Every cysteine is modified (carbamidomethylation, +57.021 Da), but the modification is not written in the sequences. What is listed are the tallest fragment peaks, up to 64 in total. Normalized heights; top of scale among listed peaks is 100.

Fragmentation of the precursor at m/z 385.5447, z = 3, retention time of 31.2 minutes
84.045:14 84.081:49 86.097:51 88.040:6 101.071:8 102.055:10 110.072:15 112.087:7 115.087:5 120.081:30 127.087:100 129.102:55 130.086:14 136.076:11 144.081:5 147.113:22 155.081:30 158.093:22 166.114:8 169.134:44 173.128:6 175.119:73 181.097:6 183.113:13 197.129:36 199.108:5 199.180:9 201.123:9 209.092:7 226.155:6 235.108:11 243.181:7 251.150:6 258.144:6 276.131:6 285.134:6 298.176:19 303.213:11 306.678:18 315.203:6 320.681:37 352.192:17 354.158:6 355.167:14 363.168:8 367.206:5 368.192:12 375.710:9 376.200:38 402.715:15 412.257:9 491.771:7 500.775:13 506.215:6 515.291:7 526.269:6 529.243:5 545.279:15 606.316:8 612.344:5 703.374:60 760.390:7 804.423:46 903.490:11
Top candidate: GPPVTPSSEKR, probability 0.99
Modified residues: none | Precursor error: +2.7 ppm | Intensity explained: 45% | Source protein: CLIP-associating protein 1 (CLASP1, Q7Z460) | Residues: 707-717 | Taxon: Homo sapiens | Precursor neutral mass: 1153.612 Da | Order not fixed by the main ion series: G1-P2, S7-E9
Peaks accounted for: 84.045 is Imm-E-H2O, 84.081 is Imm-K-NH3, 102.055 is Imm-E, 112.087 is Imm-R-NH3, 127.087 is a2, 155.081 is b2, 158.093 is y1-NH3, 175.119 is y1, 298.176 is internal PVT, 303.213 is y2, 352.192 is y6++, 402.715 is y7++, 491.771 is y9-H2O++, 500.775 is y9++, 606.316 is y5, 703.374 is y6, 804.423 is y7, 903.490 is y8

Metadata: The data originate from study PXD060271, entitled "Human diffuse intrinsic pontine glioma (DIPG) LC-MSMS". Sample organism: Homo sapiens. Sample details: material: cells; extract: anti-Flag immunoprecipitation. Enzyme: trypsin. Mass spectrometer: Q Exactive HF. Fragmentation method: HCD.